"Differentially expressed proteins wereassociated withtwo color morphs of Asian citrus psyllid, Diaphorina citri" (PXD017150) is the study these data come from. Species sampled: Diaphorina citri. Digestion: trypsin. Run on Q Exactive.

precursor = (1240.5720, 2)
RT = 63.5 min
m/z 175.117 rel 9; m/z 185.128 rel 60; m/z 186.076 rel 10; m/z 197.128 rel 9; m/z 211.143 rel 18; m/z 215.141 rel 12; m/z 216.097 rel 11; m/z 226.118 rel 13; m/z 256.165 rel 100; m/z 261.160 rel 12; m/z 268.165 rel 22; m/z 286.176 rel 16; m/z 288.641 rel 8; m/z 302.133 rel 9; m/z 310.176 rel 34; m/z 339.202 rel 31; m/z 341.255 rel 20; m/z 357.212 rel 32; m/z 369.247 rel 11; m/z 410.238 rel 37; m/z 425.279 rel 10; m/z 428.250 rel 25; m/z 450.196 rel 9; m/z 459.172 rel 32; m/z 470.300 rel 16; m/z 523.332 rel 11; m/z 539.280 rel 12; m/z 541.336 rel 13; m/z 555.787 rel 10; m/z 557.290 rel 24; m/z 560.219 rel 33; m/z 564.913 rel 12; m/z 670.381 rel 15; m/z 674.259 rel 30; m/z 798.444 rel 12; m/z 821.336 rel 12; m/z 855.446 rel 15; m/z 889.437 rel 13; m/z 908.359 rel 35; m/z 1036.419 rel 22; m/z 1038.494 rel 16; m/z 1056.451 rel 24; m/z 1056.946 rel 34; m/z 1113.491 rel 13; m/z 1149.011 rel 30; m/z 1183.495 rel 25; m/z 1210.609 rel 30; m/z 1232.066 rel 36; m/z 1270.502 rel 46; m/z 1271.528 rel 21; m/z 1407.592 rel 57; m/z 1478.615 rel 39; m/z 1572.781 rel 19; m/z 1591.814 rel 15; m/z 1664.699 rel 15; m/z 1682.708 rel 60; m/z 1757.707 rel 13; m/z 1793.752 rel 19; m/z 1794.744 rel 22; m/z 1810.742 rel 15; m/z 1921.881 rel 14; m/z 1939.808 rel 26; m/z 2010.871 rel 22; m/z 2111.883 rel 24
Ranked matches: {"LAAITAEQGFAHSFQSFNTC[+45.9877]YK": "99%"}
Elemental formula: C111H162N28O33S2
Bond coverage: 19 of 21
Observed mass: 2479.129 Da
Interpreted peaks:
ion	m/z
b2+	185.128
internal IT-H2O	197.128
internal IT	215.141
internal QS	216.097
b3+	256.165
internal AIT-H2O	268.165
internal AIT	286.176
internal TAE	302.133
y2+	310.176
a4+	341.255
internal AAIT	357.212
b4+	369.247
internal SFQS	450.196
y3+	459.172
b5+	470.300
b6-H2O+	523.332
b6+	541.336
y4+	560.219
b7+	670.381
y5+	674.259
b8+	798.444
y6+	821.336
b9+	855.446
y7+	908.359
y8+	1036.419
y18++	1056.451
y18++ 13C	1056.946
y9+	1183.495
b12+	1210.609
precursor-NH3++	1232.066
y10+	1270.502
y11+	1407.592
y12+	1478.615
b15+	1572.781
y14-H2O+	1664.699
y14+	1682.708
y15-NH3+	1793.752
y15-NH3+ 13C	1794.744
y15+	1810.742
y16+	1939.808
y17+	2010.871
y18+	2111.883